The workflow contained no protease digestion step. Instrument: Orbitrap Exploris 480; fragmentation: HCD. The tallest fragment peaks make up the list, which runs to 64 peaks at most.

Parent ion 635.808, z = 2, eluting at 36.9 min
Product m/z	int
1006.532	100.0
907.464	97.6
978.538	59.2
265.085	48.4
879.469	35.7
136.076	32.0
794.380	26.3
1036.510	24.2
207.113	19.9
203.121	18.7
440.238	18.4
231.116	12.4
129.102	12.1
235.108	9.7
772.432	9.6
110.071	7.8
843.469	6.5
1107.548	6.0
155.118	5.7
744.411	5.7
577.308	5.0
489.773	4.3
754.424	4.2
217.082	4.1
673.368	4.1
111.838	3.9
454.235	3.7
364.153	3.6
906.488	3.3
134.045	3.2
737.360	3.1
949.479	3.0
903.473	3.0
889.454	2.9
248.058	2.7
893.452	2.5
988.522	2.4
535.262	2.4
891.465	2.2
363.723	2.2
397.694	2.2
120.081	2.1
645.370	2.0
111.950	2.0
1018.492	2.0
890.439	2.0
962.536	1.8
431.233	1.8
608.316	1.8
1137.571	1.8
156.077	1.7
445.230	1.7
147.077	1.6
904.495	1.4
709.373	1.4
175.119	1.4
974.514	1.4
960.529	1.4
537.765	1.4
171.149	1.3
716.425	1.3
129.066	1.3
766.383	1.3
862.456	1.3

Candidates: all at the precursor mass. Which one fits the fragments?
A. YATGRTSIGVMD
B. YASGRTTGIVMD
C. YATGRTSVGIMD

It is B, YASGRTTGIVMD. Matching b and y ions: 11 for A, 15 for B and 9 for C.

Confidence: very strong
Peak assignments: 1006.53 (b10); 907.46 (b9); 978.54 (a10); 265.09 (y2); 879.47 (a9); 136.08 (imm. Y); 794.38 (b8); 1036.51 (y10); 207.11 (a2); 203.12 (VM-CO internal); 231.12 (VM internal); 235.11 (b2); 1107.55 (y11); 454.24 (b9++); 364.15 (y3); 134.05 (y1); 737.36 (b7); 949.48 (y9); 889.45 (b9-H2O); 988.52 (b10-H2O); 535.26 (b5); 397.69 (b8++); 1018.49 (y10-H2O); 890.44 (b9-NH3); 1137.57 (b11); 445.23 (b9-H2O++); 766.38 (a8)